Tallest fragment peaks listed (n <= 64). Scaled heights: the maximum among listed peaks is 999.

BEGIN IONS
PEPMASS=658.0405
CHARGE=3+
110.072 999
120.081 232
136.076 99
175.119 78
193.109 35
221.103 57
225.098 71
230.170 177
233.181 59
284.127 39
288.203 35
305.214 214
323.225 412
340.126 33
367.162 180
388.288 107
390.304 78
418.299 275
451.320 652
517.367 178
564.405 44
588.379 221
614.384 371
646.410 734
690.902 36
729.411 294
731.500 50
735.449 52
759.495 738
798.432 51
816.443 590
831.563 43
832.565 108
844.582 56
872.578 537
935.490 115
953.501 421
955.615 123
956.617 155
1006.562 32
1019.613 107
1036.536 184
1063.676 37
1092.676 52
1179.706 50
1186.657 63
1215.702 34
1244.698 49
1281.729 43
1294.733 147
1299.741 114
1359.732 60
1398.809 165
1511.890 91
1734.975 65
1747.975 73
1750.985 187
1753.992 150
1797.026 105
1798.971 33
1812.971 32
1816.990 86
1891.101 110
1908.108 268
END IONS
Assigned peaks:
- 451.320: y1 +K(+304.21)
- 614.384: y2 +Y
- 729.411: y3 +D
- 816.443: y4 +S
- 953.501: y5 +H
- 418.299: b1 +(+304.21)-L
- 517.367: b2 +V
- 646.410: b3 +E
- 759.495: b4 +L
- 872.578: b5 +L
- 1019.613: b6 +M(+15.99)
- 798.432: y4-H2O
- 935.490: y5-H2O
- 1036.536: y6-CH4SO
- 955.615: b6-CH4SO
- 1092.676: b7-CH4SO
- 1179.706: b8-CH4SO
- 1294.733: b9-CH4SO
- 390.304: a1
- 731.500: a4
- 844.582: a5
- 225.098: int(HS)
- 340.126: int(HSD)
- 110.072: imm. H
- 136.076: imm. Y
- 305.214: whole tag
Proposed peptides: {"(+304.21)-LVELLM(+15.99)HSDYK(+304.21)": "high, 99%"}
Mods: a TMTpro tag on the N-terminus, oxidation on M6 and a TMTpro tag on K11
Chemical formula: C77[13C]14H148N16[15N]4O25S
Share of listed intensity explained: 65%
Bond coverage: 10 of 10
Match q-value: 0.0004
From protein: Importin subunit alpha (KPNA6, A0A9F3QTY0)
Position in protein: 302-312
Measured neutral mass: 1971.100 Da

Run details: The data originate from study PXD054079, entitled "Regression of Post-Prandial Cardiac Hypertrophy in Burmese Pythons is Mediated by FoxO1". Organism: Python bivittatus. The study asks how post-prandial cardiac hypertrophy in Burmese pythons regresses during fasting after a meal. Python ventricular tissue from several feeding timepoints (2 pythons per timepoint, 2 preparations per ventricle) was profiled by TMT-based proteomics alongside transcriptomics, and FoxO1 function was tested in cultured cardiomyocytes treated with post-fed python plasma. Sample details: material: heart ventricle tissue; mixed: pooled feeding timepoints (TMT multiplex). Peptides were produced with trypsin as the protease. Measured on Q Exactive HF-X. Where isotope peaks gave a fragment's charge, it was converted to its singly charged m/z.